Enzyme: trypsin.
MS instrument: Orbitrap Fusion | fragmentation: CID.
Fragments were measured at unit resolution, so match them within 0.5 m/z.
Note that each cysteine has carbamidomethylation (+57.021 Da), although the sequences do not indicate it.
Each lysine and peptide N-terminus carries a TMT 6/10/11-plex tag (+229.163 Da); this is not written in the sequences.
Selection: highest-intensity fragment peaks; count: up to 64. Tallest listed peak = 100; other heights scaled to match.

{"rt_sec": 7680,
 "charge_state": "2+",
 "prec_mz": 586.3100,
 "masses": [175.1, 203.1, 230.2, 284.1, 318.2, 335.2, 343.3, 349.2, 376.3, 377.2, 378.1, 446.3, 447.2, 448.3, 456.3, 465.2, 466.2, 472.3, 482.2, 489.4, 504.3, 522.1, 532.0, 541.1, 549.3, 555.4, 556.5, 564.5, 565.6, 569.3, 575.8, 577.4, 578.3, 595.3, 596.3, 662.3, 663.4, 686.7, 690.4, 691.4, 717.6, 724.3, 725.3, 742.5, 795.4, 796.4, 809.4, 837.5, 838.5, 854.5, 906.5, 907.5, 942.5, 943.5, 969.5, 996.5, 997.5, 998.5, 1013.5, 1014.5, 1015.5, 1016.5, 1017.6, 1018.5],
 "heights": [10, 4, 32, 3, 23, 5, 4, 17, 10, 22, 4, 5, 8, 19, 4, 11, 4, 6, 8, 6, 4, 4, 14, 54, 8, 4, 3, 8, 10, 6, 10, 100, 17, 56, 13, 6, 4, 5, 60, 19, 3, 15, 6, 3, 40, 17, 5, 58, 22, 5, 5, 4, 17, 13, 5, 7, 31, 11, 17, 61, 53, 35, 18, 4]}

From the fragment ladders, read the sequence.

In neutral form, the 2+ precursor at m/z 586.3100 has a mass of 1170.605 Da.

y ions, from the C-terminus, starting at water plus a proton (19.018):
y1 175.1: +156.1 = R
y2 335.2: +160.1 = C(+57.02)
y3 482.2: +147.0 = F
y4 595.3: +113.1 = L/I
y5 724.3: +129.0 = E
y6 795.4: +71.1 = A
Final y -> MH+: 376.2 = F with the terminal +229.16

b series from the N-terminal end, starting value H+ (1.007):
b1 377.2: +376.2 = F with the terminal +229.16
b2 448.3: +71.1 = A
b4 690.4: +242.1 = perhaps E + L/I, or N + Q (order unknown)
b5 837.5: +147.1 = F
b6 997.5: +160.0 = C(+57.02)
From the last b ion to the whole peptide (MH+, less water): 156.1 = R

The peptide matched here is FAEIFCR; its mass is calculated as 1170.606 Da. The steps do not tell L from I, so the letters chosen there are not shown by the ladders.

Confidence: 99%
Peak annotations:
175.1,y1
335.2,y2
482.2,y3
595.3,y4
724.3,y5
795.4,y6
377.2,b1
448.3,b2
690.4,b4
837.5,b5
997.5,b6
318.2,y2-17
465.2,y3-17
349.2,a1
549.3,a3
969.5,a6
378.1,b1+i
466.2,y3-17+i
596.3,y4+i
691.4,b4+i
725.3,y5+i
796.4,y6+i
838.5,b5+i
998.5,b6+i